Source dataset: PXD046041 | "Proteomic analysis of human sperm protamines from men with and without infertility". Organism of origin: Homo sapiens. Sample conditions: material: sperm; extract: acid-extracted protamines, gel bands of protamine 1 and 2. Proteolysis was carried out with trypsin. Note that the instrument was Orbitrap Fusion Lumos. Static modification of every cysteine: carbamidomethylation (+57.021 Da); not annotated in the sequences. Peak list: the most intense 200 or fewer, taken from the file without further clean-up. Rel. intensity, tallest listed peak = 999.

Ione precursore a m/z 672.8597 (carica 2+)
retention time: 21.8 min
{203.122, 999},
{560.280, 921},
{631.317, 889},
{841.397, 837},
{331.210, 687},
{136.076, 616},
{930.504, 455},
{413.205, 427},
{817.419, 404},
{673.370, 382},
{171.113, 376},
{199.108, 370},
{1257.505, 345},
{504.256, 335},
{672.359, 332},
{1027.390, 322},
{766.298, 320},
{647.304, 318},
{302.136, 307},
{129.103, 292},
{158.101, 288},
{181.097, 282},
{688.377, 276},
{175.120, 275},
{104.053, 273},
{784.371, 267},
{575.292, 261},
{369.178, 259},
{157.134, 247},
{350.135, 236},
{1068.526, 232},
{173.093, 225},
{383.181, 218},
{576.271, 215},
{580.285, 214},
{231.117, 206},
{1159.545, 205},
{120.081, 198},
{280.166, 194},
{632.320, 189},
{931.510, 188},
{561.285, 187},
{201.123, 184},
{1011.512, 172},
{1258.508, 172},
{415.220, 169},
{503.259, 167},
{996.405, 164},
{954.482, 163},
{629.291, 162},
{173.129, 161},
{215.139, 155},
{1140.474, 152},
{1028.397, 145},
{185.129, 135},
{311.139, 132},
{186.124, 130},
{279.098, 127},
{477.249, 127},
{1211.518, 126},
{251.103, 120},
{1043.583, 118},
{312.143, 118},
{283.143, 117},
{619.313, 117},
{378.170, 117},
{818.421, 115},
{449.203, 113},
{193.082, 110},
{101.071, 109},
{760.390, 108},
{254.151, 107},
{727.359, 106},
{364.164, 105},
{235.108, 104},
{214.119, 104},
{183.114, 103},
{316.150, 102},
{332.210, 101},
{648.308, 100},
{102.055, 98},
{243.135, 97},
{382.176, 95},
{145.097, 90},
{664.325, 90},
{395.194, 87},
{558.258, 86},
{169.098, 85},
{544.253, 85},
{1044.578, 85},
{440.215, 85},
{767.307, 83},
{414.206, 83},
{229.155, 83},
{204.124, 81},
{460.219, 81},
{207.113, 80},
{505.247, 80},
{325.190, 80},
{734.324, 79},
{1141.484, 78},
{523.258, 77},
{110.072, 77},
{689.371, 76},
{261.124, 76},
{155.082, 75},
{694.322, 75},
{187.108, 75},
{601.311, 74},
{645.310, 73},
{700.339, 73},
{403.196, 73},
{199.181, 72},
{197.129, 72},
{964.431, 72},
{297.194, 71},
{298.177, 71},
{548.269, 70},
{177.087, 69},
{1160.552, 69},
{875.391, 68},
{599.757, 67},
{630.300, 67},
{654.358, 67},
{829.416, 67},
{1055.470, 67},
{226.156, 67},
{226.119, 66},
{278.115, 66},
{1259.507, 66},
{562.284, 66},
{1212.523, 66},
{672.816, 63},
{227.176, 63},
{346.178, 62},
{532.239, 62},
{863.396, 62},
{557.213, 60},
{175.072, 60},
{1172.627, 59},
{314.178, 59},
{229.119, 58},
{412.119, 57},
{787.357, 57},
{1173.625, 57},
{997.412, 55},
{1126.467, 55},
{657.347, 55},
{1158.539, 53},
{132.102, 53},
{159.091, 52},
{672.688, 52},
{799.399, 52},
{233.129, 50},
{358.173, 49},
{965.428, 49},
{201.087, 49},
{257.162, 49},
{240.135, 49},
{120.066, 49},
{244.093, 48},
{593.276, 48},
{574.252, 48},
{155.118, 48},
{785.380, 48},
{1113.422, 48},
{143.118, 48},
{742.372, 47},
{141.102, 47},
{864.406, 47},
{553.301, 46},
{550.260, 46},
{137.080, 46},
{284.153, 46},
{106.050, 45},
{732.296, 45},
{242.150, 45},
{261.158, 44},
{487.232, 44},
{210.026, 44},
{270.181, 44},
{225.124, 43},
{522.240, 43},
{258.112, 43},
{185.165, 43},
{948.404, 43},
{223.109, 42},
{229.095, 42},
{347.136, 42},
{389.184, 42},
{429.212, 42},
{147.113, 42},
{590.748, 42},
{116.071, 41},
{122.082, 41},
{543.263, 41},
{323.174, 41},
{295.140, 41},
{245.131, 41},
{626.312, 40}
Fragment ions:
* 175.120 = y1
* 504.256 = y5
* 575.292 = y6
* 688.377 = y7
* 817.419 = y8
* 930.504 = y9
* 1043.583 = y10
* 1172.627 = y11
* 173.093 = b2
* 302.136 = b3
* 415.220 = b4
* 657.347 = b6
* 487.232 = y5-NH3
* 155.082 = b2-H2O
* 145.097 = a2
* 102.055 = imm E
* 818.421 = y8 iso1
* 931.510 = y9 iso1
* 1044.578 = y10 iso1
* 1173.625 = y11 iso1
Peptide call: TAEILELAGNASR
ID confidence: confident
Modifications: none; Chemical formula: C56H97N17O21; Theoretical neutral mass: 1343.7045 Da; Matched intensity: 14%; Cleavages seen: 8 of 12; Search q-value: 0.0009; Protein: Histone H2A type 1-A (H2AC1, Q96QV6); Protein positions: 60-72; Protein's organism: Homo sapiens; Precursor neutral mass: 1343.705 Da